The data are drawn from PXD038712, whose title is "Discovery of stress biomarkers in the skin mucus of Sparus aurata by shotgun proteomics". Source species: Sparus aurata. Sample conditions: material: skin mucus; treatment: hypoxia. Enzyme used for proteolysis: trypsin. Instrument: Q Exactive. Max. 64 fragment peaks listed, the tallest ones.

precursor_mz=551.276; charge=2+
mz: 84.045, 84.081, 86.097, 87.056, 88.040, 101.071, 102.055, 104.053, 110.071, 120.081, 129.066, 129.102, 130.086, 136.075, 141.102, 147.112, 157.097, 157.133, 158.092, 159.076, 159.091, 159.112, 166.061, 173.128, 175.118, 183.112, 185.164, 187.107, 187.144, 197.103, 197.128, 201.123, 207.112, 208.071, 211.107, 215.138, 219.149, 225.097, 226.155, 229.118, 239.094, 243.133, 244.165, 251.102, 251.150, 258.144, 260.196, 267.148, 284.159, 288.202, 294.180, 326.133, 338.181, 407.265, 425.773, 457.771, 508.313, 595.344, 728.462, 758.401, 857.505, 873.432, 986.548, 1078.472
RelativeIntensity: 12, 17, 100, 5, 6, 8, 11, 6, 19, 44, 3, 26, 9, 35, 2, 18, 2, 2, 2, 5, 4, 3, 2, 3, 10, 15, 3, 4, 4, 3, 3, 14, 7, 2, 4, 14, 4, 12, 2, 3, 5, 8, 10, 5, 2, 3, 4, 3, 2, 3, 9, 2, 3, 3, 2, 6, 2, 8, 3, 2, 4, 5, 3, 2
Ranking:
#1 EVDYSTLFK [0.99]
PTMs: none
Calculated mass: 1100.5390 Da
Bonds covered: 7 of 8
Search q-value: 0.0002
Protein: Rhophilin, Rho GTPase binding protein 2 (RHPN2, A0A671TLT5)
Protein's organism: Sparus aurata
Order not fixed by the main ion series: E1-V2
Peak assignments:
mz,ion
84.05,immonium E-18
84.08,immonium K-17
86.10,immonium L/I
88.04,immonium D
102.06,a1
120.08,immonium F
129.10,y1-18
130.09,y1-17
136.08,immonium Y
147.11,y1
187.14,internal TL-28
197.13,internal TL-18
201.12,a2
211.11,b2-18
215.14,internal TL
229.12,b2
251.10,internal YS
294.18,y2
326.13,b3-18
407.27,y3
508.31,y4
595.34,y5
758.40,y6
873.43,y7